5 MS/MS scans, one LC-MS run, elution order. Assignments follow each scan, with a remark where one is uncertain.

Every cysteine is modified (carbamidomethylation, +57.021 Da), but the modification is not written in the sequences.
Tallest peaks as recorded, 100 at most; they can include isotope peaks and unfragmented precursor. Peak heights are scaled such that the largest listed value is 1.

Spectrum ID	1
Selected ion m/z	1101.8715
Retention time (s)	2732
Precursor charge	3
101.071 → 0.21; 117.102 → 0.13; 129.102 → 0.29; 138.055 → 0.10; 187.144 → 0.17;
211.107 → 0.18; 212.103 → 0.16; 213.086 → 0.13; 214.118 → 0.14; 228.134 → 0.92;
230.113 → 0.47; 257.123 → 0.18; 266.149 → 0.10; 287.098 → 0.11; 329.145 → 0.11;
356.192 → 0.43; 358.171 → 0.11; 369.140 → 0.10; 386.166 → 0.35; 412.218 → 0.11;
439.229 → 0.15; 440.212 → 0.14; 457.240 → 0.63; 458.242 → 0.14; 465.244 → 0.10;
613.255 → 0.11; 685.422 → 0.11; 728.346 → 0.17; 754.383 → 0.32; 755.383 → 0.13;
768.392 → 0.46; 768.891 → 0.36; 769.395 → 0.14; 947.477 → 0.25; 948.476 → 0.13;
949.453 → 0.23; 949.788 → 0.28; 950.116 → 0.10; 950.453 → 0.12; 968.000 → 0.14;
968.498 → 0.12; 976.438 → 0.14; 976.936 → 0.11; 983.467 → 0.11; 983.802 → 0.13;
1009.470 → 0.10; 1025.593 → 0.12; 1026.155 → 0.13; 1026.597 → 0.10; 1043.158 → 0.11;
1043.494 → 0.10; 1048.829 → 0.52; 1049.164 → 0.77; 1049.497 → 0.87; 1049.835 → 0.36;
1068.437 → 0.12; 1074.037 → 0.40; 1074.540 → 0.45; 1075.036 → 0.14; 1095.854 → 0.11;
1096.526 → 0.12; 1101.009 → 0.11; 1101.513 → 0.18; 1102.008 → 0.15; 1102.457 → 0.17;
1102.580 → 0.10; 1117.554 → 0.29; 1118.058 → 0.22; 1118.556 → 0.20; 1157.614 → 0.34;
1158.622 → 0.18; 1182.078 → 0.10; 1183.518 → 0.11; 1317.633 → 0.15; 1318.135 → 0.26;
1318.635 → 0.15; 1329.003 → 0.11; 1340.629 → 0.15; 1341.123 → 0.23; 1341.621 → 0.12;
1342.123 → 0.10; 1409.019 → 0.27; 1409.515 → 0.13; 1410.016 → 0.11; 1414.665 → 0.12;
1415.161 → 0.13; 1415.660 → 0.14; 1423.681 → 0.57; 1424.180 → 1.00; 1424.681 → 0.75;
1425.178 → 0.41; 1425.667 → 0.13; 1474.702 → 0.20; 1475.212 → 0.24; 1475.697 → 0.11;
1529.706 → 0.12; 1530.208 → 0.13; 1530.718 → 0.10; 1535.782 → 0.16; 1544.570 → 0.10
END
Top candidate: VQQTPDGSQQSPDGTQLPSGHPLPATSQGTASK selected as M+1 (90%)
Explained peaks: y29(2+) iso1 1424.18, b2 228.13, y29(2+) iso2 1424.68, b4 457.24, y29(2+) 1423.68, int(QT) 230.11, y16(2+) 768.39, y22(2+) iso1 1074.54, b3 356.19, y29(2+) iso3 1425.18, y22(2+) 1074.04, y16(2+) iso1 768.89, y12 1157.61, y1-18 129.10, y23(2+) 1117.55, y27(2+) iso1 1318.14, y10 947.48, y23(2+) iso1 1118.06, immonium Q 101.07, y23(2+) iso2 1118.56, int(QQ) 257.12, y12 iso1 1158.62, b2-17 211.11, y16 1535.78, int(QT-18) 212.10, y27(2+) iso2 1318.64, y27(2+) 1317.63, b4-18 439.23, y20(2+) 968.00, b4-17 440.21, b4 iso1 458.24, y16(2+) iso2 769.40, y22(2+) iso2 1075.04, y29-18(2+) iso2 1415.66, y31-17(2+) iso1 1530.21, y10 iso1 948.48, int(PD) 213.09, y29-18(2+) iso1 1415.16, y20(2+) iso1 968.50, y31-17(2+) 1529.71, y29-18(2+) 1414.67, int(PDGSQQ) 613.26, int(QQT) 358.17, parent-17(3+) 1095.85, y31-17(2+) iso2 1530.72

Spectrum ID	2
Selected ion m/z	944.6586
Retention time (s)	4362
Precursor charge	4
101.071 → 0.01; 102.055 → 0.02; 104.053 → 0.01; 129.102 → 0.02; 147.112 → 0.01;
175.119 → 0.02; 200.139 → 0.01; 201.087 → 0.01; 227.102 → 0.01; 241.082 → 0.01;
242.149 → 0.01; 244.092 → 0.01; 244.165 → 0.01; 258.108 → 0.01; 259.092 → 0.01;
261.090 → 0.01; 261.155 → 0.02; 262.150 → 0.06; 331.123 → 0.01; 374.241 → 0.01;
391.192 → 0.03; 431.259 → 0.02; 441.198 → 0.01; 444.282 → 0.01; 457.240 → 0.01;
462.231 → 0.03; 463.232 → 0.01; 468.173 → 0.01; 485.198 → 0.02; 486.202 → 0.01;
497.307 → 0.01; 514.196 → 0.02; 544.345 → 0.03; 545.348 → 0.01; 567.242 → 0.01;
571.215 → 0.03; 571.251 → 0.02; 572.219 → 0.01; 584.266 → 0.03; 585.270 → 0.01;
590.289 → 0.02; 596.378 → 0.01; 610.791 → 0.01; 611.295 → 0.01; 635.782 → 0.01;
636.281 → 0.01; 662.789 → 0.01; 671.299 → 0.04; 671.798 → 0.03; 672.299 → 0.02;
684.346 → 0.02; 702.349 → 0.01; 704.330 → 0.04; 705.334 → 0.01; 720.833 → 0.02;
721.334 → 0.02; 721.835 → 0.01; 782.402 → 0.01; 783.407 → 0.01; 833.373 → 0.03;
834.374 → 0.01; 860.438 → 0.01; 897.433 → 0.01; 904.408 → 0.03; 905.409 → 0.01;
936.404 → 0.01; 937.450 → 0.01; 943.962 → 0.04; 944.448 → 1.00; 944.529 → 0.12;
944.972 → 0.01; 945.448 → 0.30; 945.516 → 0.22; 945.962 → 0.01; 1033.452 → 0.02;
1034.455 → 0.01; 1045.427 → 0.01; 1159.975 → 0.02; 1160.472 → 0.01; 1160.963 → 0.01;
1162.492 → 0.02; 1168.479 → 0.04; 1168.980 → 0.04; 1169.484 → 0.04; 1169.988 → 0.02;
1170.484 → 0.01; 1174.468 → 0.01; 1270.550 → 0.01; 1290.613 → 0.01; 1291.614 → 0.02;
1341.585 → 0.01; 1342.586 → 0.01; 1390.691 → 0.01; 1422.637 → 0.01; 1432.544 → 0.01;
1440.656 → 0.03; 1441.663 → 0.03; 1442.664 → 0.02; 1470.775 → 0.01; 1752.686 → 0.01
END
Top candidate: AKQEPEVN(deam)GGSGDAVPSGNEVSENMEEEAENQAESR (99%)
Explained peaks: y2 262.15, b14(2+) 671.30, y21(2+) iso1 1168.98, y21(2+) 1168.48, y6 704.33, y21(2+) iso2 1169.48, y7 833.37, y3 391.19, y4 462.23, b15 iso1 1441.66, int(PSGNEV) 584.27, b15 1440.66, b14(2+) iso1 671.80, y8 904.41, b15(2+) 720.83, b15(2+) iso1 721.33, y1 175.12, int(PSGNE) 485.20, b15 iso2 1442.66, b14(2+) iso2 672.30, y10 1162.49, y21-17(2+) 1159.98, y5 590.29, y21(2+) iso3 1169.99, y9 1033.45, immonium E 102.06, int(EP) 227.10, b4 457.24, b13(2+) 635.78, y21-17(2+) iso1 1160.47, y7 iso1 834.37, y6 iso1 705.33, y8 iso1 905.41, b14 1341.59, int(EE) 259.09, b7 782.40, y9 iso1 1034.46, b13(2+) iso1 636.28, int(EE-18) 241.08, immonium M 104.05, b8 897.43, int(QE) 258.11, b15(2+) iso2 721.84, int(PSGNEV) iso1 585.27, y4 iso1 463.23, immonium Q 101.07, b2 200.14, b14 iso1 1342.59, int(EA) 201.09, b7 iso1 783.41, b15-18 1422.64, b13 1270.55, b14-17(2+) 662.79, int(PEVN(deam)) 441.20, int(ME) 261.09, int(PSGNE) iso1 486.20, int(SEN) 331.12, int(NE) 244.09, y15 1752.69

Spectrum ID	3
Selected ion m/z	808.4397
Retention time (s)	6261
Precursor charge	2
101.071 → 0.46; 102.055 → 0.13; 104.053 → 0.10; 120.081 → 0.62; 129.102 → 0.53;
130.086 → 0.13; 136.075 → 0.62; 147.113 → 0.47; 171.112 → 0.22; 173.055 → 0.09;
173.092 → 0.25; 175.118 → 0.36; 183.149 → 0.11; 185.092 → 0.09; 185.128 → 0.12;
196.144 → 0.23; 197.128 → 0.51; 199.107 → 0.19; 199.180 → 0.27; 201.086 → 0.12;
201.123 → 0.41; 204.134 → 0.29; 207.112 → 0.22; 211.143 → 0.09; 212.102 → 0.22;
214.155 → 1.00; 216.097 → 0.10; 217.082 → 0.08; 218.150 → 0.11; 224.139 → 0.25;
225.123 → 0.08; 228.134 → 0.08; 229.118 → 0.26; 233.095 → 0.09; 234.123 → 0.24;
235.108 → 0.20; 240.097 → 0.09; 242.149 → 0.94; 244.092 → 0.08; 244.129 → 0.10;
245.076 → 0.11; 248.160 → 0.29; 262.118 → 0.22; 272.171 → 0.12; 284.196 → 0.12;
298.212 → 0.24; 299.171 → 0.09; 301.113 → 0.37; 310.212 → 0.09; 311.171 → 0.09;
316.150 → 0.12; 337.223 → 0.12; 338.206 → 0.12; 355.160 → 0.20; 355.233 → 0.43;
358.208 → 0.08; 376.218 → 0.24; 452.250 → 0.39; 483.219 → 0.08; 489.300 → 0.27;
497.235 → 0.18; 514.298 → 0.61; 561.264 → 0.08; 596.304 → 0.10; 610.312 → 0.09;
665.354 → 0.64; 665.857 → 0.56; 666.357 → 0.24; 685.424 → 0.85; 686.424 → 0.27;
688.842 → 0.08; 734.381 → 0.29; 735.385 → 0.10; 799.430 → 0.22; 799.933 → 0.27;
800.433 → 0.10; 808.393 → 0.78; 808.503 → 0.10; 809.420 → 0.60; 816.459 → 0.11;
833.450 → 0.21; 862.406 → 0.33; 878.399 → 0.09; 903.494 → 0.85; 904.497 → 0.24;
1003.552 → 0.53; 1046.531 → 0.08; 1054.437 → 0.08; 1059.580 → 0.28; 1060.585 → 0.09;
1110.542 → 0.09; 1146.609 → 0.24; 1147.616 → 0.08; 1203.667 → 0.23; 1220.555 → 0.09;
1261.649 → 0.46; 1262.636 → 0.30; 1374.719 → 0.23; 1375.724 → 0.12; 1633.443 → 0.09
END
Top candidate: QLLN(deam)SGVSMPVIQTK (99%)
Explained peaks: a2 214.16, b2 242.15, y6 685.42, y8 903.49, y1-18 129.10, int(PV) 197.13, y1 147.11, y12 1261.65, a1 101.07, b3 355.23, int(LN(deam)-28) 201.12, y8(2+) 452.25, y2 248.16, y10 1059.58, y4 489.30, y6 iso1 686.42, parent-17(2+) 799.93, int(LN(deam)) 229.12, b2-18 224.14, y11 1146.61, y3 376.22, y8 iso1 904.50, y13 1374.72, parent-18(2+) 799.43, y1-17 130.09, y13 iso1 1375.72, b3-17 338.21, b3-18 337.22, int(LN(deam)S) 316.15, y7 816.46, b6-18 596.30, immonium M 104.05, parent-17(2+) iso1 800.43, int(SGV) 244.13, int(PVI) 310.21, y10 iso1 1060.59, b11-17 1110.54, y11 iso1 1147.62, b2-17 225.12, y3-18 358.21

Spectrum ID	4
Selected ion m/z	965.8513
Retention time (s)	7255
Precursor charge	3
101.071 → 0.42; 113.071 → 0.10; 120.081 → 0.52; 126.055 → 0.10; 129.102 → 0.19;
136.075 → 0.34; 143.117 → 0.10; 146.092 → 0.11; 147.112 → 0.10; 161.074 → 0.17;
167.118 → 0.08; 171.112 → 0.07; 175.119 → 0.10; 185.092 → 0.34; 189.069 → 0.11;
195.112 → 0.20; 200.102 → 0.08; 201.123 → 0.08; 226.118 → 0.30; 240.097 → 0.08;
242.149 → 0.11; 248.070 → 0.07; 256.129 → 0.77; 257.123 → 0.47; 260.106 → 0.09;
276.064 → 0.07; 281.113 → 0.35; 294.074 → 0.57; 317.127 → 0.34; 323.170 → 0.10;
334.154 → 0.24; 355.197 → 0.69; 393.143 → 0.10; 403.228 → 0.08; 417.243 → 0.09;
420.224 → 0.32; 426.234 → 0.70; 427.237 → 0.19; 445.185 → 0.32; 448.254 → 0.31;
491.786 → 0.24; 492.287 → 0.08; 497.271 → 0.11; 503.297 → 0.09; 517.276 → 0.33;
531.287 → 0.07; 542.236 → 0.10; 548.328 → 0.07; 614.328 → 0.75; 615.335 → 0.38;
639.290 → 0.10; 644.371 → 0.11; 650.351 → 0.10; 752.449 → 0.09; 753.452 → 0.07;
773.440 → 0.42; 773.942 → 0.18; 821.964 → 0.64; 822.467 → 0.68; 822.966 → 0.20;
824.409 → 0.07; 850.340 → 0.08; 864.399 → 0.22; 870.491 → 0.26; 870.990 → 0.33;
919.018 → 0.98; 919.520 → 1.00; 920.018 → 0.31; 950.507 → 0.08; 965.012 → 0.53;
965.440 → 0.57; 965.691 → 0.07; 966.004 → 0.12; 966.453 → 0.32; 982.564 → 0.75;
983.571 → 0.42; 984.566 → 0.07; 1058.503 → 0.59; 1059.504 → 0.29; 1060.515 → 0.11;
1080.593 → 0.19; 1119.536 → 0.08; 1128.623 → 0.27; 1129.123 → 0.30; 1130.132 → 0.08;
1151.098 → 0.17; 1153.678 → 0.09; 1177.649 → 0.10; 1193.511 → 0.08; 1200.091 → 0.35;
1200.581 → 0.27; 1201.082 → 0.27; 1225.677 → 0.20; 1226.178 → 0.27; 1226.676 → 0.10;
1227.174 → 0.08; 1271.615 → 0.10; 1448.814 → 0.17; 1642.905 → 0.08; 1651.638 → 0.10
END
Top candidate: GMQQPPPPPQPPPPPQAGLPQIIQNAAK selected as M+1 (90%)
Explained peaks: y18(2+) iso1 919.52, y18(2+) 919.02, y9 982.56, int(PPPPPQ) 614.33, y16(2+) iso1 822.47, y16(2+) 821.96, b10 1058.50, int(QAG) 257.12, y9 iso1 983.57, y15(2+) 773.44, immonium Q 101.07, int(PPPPPQ) iso1 615.34, b3 317.13, int(PPPPQ) 517.28, y17(2+) iso1 870.99, b4 445.19, int(QPPP) 420.22, y18(2+) iso2 920.02, y22(2+) iso1 1129.12, b10 iso1 1059.50, y24(2+) iso1 1226.18, y22(2+) 1128.62, y17(2+) 870.49, y9(2+) 491.79, y16(2+) iso2 822.97, y24(2+) 1225.68, y1-18 129.10, y15(2+) iso1 773.94, a2 161.07, y14 1448.81, int(AGL) 242.15, b10 iso2 1060.52, y6 644.37, b2 189.07, b5 542.24, b6 639.29, int(QPP) 323.17, y24(2+) iso2 1226.68, y1 147.11, y2-17 201.12, y9(2+) iso1 492.29, y24(2+) iso3 1227.17, y4 403.23, y5 531.29, y10(2+) 548.33, y9 iso2 984.57

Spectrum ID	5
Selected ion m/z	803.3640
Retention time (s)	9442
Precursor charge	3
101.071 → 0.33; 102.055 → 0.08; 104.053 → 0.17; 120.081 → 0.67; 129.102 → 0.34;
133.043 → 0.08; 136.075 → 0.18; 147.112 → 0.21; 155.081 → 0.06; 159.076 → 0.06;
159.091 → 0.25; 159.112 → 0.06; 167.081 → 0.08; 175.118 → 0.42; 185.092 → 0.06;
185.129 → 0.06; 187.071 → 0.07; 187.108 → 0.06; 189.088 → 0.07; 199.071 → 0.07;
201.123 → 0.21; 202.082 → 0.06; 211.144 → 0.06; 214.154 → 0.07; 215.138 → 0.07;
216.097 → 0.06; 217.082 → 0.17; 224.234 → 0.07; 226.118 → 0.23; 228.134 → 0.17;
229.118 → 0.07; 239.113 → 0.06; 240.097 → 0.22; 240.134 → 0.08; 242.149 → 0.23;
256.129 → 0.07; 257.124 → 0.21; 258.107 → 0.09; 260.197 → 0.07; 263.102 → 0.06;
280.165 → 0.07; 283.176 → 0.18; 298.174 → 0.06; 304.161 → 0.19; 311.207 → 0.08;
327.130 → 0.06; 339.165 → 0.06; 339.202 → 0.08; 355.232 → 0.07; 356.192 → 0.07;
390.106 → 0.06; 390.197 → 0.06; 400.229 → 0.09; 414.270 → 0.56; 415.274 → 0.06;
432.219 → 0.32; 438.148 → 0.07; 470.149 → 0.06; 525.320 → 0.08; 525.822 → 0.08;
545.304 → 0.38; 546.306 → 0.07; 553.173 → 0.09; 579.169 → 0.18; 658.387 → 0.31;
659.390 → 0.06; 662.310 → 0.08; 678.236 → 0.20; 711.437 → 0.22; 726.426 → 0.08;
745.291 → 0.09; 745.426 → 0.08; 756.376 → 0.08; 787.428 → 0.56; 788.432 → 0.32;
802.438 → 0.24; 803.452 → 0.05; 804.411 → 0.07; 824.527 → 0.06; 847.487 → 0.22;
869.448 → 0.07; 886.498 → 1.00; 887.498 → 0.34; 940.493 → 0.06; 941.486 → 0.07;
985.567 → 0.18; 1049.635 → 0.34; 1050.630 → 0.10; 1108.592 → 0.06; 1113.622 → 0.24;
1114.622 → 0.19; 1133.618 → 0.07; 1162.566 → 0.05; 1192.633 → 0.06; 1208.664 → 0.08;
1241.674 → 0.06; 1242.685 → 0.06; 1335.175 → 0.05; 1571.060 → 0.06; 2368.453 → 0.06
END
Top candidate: TDSCDVN(deam)DCVQQVVELLQER (55%); or TDSCDVNDCVQQVVELLQER selected as M+1 (20%); or TDSCDVNDCVQ(deam)QVVELLQER (20%)
Explained peaks for the first candidate: y7 886.50, y6 787.43, y1 175.12, y4 545.30, y7 iso1 887.50, immonium Q 101.07, y3 432.22, y6 iso1 788.43, y5 658.39, y9 1113.62, b6 678.24, y9 iso1 1114.62, y2 304.16, y8 985.57, b5 579.17, b2 217.08, immonium E 102.06, immonium C(cam) 133.04, int(VQQ) 356.19, b2-18 199.07, a2 189.09, y4 iso1 546.31, int(LLQ) 355.23, y10 iso1 1242.69, y10 1241.67, y5 iso1 659.39

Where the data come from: The sample was obtained from Homo sapiens. Digest: trypsin. Fragmentation = HCD.